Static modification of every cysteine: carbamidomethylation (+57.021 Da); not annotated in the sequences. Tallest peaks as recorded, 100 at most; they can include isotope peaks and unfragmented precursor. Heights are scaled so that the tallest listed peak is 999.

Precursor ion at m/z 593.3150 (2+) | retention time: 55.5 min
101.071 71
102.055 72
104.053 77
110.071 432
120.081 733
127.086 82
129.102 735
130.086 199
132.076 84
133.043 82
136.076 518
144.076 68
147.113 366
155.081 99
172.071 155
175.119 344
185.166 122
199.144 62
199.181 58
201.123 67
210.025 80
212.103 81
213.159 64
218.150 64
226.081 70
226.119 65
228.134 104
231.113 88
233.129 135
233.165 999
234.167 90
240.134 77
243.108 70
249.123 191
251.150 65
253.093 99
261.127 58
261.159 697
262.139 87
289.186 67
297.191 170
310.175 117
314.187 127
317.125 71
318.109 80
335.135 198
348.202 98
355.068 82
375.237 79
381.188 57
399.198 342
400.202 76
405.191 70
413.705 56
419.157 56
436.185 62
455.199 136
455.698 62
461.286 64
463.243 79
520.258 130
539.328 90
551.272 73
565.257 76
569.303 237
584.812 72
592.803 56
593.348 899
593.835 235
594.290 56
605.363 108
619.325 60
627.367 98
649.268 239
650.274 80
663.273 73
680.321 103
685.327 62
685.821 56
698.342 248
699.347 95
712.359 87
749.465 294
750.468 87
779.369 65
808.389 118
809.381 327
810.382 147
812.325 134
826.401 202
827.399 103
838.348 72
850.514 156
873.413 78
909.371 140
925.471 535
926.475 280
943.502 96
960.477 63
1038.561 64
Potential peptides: {"FLVQEGIHDK": "secure"}
Modified residues: none | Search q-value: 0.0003 | Protein: Succinate-semialdehyde dehydrogenase, mitochondrial (DPMN_108850, A0A9D4QLL3) | Residues: 389-398 | Residues whose order the peaks leave open: G6-I7
Annotation: 147.113 y1 +K, 262.139 y2 +D, 399.198 y3 +H, 569.303 y5 +GI, 698.342 y6 +E, 826.401 y7 +Q, 413.705 y7(2+), 925.471 y8 +V, 463.243 y8(2+), 1038.561 y9 +L, 261.159 b2 +FL, 520.258 b9(2+), 129.102 y1-H2O, 130.086 y1-NH3, 381.188 y3-H2O, 808.389 y7-H2O, 809.381 y7-NH3, 405.191 y7-NH3(2+), 233.165 a2, 185.166 int LV-CO, 213.159 int LV, 228.134 int VQ, 251.150 int IH, 253.093 int HD, 101.071 immonium Q, 102.055 immonium E, 110.071 immonium H, 120.081 immonium F, 234.167 a2 M+1, 400.202 y3 M+1, 699.347 y6 M+1, 810.382 y7-NH3 M+1, 827.399 y7 M+1, 926.475 y8 M+1

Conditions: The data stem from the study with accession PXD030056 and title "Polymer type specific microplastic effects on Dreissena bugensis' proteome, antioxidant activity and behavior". Organism(s): Dreissena rostriformis bugensis. Conditions of this sample: material: digestive gland. Digested with trypsin. Instrument of acquisition: Q Exactive HF-X.